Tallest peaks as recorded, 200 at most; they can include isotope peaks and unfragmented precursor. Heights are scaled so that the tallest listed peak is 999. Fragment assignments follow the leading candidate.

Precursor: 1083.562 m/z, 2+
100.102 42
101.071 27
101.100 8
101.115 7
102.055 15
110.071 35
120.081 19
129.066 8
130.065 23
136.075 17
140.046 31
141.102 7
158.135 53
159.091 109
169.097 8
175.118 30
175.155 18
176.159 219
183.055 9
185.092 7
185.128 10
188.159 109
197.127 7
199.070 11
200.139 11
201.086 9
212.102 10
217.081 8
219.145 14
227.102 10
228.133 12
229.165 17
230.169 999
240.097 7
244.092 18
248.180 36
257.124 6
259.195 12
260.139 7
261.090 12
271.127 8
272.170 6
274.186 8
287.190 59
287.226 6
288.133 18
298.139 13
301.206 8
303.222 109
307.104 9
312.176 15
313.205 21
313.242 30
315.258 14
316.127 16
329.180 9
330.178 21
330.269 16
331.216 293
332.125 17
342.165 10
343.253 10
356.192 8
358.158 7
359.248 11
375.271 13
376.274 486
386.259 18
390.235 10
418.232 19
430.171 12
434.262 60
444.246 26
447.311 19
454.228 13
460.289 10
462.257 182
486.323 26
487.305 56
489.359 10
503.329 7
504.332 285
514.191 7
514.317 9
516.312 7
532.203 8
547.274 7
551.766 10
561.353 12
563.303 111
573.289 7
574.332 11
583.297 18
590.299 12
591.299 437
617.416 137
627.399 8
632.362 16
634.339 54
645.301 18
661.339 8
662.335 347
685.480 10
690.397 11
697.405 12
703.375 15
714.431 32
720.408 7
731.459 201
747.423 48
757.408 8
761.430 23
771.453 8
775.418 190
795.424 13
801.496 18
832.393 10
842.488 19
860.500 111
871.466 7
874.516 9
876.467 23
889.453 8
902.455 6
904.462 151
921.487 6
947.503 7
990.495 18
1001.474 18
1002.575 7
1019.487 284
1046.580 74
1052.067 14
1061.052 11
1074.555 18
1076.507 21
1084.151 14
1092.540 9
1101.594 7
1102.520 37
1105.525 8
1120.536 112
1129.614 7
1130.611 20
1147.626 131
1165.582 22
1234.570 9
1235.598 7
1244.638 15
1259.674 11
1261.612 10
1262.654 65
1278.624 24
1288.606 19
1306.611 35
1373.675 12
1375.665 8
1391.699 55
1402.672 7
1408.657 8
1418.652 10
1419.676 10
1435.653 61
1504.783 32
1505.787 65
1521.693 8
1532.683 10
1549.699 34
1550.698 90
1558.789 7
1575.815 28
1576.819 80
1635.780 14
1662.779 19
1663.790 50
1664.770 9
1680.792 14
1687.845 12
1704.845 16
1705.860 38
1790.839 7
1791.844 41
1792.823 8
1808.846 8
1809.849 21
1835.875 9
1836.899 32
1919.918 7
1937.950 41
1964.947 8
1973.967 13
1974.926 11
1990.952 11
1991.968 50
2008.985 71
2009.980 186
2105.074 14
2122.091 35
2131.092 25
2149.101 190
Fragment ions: 230.169 (cleaved tag), 376.274 (y1), 591.299 (b3), 662.335 (b4), 331.216 (b1), 504.332 (y2), 1019.487 (b7), 731.459 (y4), 775.418 (b5), 462.257 (b2), 904.462 (b6), 617.416 (y3), 1147.626 (y7), 1120.536 (b8), 563.303 (a3), 860.500 (y5), 159.091 (immonium W), 303.222 (a1), 1046.580 (y6), 1262.654 (y8), 1435.653 (b10), 434.262 (a2), 487.305 (y2-NH3), 1391.699 (y9), 634.339 (a4), 747.423 (a5), 1102.520 (b8-H2O), 1306.611 (b9), 1549.699 (b11), 1504.783 (y10), 714.431 (y4-NH3), 1575.815 (y11), 101.071 (immonium Q), 486.323 (y2-H2O), 444.246 (b2-H2O), 1278.624 (a9), 876.467 (a6), 1288.606 (b9-H2O), 842.488 (y5-H2O), 1662.779 (b12), 1074.555 (prec-H2O 2+), 1001.474 (b7-H2O), 244.092 (internal EN), 288.133 (internal TW), 332.125 (internal MEA), 316.127 (internal WE), 1704.845 (y12), 102.055 (immonium E), 1244.638 (y8-H2O), 228.133 (internal NL), 1687.845 (y12-NH3), 261.090 (internal ME), 430.171 (internal WEN), 1373.675 (y9-H2O), 199.070 (internal DT-H2O), 200.139 (internal NL-CO), 359.248 (y1-NH3), 1532.683 (b11-NH3), 185.128 (internal AL), 201.086 (internal EA), 1092.540 (a8), 532.203 (internal EDTW), 217.081 (internal DT), 757.408 (b5-H2O), 356.192 (internal NLQ), 260.139 (internal TW-CO), 1790.839 (b13), 1558.789 (y11-NH3), 573.289 (b3-H2O), 1129.614 (y7-H2O), 358.158 (internal LED)
Peptide: (tmt)-TMEALEDTWENLQK(tmt)
ID confidence: near certain, 99%
Other possibilities: none in contention
Theoretical neutral mass: 2165.1080 Da; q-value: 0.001; Protein match: EF-hand domain-containing protein (NEMVEDRAFT_v1g153193, A8DV03); Neutral mass: 2165.109 Da; Peptide ends: one end was not made by the enzyme; Order not shown by the fragments: none

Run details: The biological source of the sample is Nematostella vectensis. Sample conditions: material: decellularized mesoglea (extracellular matrix). Digested with trypsin. Instrument | Q Exactive.